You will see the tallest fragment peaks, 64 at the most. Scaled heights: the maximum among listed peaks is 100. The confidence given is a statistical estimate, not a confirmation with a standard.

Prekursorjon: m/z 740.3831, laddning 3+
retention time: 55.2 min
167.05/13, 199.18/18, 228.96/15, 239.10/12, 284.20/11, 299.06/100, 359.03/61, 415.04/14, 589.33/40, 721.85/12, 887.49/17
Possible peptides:
* LIGAPPGYVGYDEGGALTEAIR 60%
Measured neutral mass: 2218.127 Da
Interpreted peaks: {"589.33": "y5", "887.49": "y9", "284.20": "b3", "199.18": "a2"}

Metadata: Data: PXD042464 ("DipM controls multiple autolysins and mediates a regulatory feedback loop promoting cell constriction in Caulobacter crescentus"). The sample derives from Caulobacter vibrioides. The study maps protein interaction partners of the cell-division regulator DipM and its autolysin targets in Caulobacter crescentus by crosslinking co-immunoprecipitation and mass spectrometry. These runs belong to the SdpA-FLAG bait experiment, in which the FLAG-tagged lytic transglycosylase SdpA is compared with an untagged SdpA control strain. The sample: strain: NA1000 derivative; material: cells; extract: anti-FLAG co-immunoprecipitation after formaldehyde crosslinking. The digesting enzyme was trypsin. Which instrument and fragmentation? Q Exactive Plus and HCD.